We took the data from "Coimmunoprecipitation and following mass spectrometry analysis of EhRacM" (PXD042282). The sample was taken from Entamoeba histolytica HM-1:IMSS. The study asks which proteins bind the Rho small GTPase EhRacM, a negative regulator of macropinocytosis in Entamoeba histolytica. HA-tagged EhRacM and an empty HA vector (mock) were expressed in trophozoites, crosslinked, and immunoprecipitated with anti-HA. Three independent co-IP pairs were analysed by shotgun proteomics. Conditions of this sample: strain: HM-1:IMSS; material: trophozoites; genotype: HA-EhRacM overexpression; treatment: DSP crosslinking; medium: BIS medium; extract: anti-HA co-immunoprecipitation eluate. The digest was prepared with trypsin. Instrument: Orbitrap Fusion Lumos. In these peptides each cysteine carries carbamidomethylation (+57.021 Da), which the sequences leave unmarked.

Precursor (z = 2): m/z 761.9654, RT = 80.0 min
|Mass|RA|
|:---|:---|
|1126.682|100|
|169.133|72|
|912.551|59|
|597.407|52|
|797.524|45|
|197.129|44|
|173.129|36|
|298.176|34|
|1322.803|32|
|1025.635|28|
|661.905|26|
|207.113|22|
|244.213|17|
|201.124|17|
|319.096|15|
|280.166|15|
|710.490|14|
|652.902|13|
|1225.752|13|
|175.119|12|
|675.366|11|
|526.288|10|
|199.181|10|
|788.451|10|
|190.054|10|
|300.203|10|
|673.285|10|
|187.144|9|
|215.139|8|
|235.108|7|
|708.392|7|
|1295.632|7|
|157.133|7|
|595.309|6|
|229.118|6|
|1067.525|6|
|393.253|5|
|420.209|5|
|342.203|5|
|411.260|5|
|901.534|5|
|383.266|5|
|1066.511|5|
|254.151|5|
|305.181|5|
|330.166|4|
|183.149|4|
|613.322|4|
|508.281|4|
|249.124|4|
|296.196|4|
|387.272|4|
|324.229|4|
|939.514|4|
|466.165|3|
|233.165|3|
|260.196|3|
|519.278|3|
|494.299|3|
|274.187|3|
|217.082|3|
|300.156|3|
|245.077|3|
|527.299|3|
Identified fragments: y1 175.12 | y2 274.19 | y3 387.27 | y5 597.41 | y6 710.49 | y7 797.52 | y8 912.55 | y9 1025.64 | y10 1126.68 | y11 1225.75 | y12 1322.80 | y12++ 661.91 | b2 201.12 | b3 298.18 | y12-H2O++ 652.90 | b3-H2O 280.17 | b7-H2O 708.39 | a2 173.13 | VP-CO internal 169.13 | TL-CO internal 187.14 | VP internal 197.13 | TL internal 215.14 | LD internal 229.12 | VPV internal 296.20 | IPI internal 324.23 | TLD internal 330.17 | PVTL internal 411.26 | PVTLD internal 526.29 | PVTLDS internal 613.32
First choice: TVPVTLDSIPIIVR (prob. 99%)
Elemental formula: C70H123N17O20 | Bonds covered: 11 of 13 | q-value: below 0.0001 | Protein match: Glucosidase II subunit alpha (EHI_023430, C4LUQ2) | Precursor neutral mass: 1521.916 Da | Residues the ladder does not order: T1-V2, P10-I11